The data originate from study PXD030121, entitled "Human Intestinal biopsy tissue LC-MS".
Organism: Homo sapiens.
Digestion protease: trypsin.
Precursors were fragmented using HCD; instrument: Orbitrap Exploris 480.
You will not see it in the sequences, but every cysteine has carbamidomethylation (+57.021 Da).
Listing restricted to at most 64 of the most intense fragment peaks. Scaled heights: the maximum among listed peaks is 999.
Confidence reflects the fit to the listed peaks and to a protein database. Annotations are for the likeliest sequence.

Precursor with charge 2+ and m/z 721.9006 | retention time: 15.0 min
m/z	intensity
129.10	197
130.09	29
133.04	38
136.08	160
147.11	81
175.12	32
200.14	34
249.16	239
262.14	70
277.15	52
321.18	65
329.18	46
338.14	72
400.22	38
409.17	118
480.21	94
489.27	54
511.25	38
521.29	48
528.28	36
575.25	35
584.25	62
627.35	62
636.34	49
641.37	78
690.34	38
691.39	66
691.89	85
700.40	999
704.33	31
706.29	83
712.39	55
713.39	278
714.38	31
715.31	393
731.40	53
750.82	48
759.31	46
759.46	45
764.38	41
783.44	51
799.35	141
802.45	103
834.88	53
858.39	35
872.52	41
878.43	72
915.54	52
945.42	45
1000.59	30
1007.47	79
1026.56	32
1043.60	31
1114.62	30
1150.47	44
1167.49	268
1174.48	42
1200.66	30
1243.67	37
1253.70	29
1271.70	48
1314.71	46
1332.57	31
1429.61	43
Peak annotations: 713.39: precursor-NH3 2+ | 129.10: y1-H2O | 802.45: y7 | 147.11: y1 | 641.37: b6 | 262.14: y2 | 712.39: b7 | 489.27: y4 | 731.40: y6 | 915.54: y8 | 783.44: b8 | 329.18: b3 | 1314.71: y12 | 400.22: b4 | 511.25: b5-NH3 | 1243.67: y11 | 528.28: b5 | 200.14: b2 | 1026.56: y9-NH3 | 1043.60: y9 | 714.38: y6-NH3 | 1114.62: y10 | 130.09: y1-NH3
Interpretation: KAEAQIAAK(+43.01)NLDK
Estimated confidence: probable
Modifications: carbamylation on K9
Molecular formula: C61H107N19O21
Theoretical neutral mass: 1441.7889 Da
Precursor error: -1.6 ppm
Explained intensity: 27%
Backbone bonds with an ion: 11 of 12
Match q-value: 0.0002
Taxon: Homo sapiens
Observed mass: 1441.787 Da
Residues the ladder does not order: N10-L11